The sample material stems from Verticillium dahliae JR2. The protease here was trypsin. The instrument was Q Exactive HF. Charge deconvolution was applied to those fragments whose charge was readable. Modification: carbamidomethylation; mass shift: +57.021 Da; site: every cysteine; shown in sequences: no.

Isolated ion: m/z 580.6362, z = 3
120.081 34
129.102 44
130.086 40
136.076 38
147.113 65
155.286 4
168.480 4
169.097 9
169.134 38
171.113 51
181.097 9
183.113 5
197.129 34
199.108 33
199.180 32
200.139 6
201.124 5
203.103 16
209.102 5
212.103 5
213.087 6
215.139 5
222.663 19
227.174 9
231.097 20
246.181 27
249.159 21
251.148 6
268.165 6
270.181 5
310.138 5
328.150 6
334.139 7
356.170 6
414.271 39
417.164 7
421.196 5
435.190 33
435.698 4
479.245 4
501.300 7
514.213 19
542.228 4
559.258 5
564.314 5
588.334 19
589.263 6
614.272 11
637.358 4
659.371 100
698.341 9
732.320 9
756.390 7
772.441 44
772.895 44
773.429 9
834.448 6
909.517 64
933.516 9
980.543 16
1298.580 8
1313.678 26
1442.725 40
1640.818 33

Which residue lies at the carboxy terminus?
Lysine (K)

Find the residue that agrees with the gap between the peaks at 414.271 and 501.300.
The interval measures 87.029 and matches serine (S), residue mass 87.032.

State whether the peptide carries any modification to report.
No, none to report.

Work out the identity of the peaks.
y1 (147.113), y2 (246.181), y4 (414.271), y5 (501.300), y6 (588.334), y7 (659.371), y9 (909.517), y10 (980.543), y11^2+ (564.314), y13 (1313.678), y14 (1442.725), y16 (1640.818), b2 (197.129), y1-18 (129.102), y1-17 (130.086), a2 (169.134), a3 (270.181), int. PA (169.097), int. AV (171.113), int. PT-18 (181.097), int. PT (199.108), int. TE-28 (203.103), int. AH (209.102), int. TE-18 (213.087), int. TE (231.097), int. HL (251.148), int. PAV (268.165), int. PTE-18 (310.138), int. PTE (328.150), int. ADF (334.139), int. FAH (356.170), int. TEAD (417.164), int. PTEAD (514.213), Imm-F (120.081)

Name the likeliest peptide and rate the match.
VPTEADFAHLASSPAVK (prob. 99%)

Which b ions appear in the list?
b2.

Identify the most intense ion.
Assignment for m/z 659.371: y7, i.e. the last 7 residues (ASSPAVK), charge 1+.